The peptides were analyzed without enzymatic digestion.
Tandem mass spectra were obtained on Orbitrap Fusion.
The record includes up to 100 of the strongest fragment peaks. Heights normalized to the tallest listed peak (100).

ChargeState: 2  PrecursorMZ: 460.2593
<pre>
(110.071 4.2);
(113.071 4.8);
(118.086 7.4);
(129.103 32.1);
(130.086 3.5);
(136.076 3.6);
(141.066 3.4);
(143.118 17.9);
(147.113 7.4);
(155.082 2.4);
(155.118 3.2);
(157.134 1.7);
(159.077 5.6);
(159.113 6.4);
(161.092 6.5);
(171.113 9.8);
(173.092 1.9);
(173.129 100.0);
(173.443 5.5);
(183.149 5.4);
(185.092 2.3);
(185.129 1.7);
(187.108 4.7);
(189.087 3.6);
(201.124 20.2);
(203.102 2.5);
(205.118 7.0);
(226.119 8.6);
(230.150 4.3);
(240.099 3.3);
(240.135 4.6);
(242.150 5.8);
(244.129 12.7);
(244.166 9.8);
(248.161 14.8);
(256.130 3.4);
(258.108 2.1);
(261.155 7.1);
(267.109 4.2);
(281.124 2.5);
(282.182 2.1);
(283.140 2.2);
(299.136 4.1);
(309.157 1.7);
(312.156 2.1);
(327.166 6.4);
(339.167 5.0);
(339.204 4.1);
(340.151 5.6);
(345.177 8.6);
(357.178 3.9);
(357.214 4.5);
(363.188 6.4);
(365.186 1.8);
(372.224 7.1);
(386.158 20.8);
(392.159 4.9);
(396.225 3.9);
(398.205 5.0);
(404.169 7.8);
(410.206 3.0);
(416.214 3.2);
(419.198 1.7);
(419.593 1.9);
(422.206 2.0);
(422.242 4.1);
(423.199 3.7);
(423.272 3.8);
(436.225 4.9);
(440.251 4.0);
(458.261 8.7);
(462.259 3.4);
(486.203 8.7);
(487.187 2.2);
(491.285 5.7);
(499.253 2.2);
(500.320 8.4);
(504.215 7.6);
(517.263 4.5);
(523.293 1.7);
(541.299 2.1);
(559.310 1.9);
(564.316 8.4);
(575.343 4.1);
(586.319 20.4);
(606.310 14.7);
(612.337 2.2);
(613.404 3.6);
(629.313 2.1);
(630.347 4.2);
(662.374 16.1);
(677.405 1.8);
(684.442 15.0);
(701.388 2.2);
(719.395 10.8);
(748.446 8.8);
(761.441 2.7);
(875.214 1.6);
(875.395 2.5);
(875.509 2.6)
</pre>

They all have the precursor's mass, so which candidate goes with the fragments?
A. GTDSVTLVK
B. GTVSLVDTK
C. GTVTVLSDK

B.

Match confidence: 99%
Labelled peaks: 147.11 y1+, 248.16 y2+, 363.19 y3+, 462.26 y4+, 575.34 y5+, 662.37 y6+, 761.44 y7+, 159.08 b2+, 345.18 b4+, 458.26 b5+, 129.10 y1-H2O+, 130.09 y1-NH3+, 141.07 b2-H2O+, 240.14 b3-H2O+, 327.17 b4-H2O+, 440.25 b5-H2O+, 230.15 a3+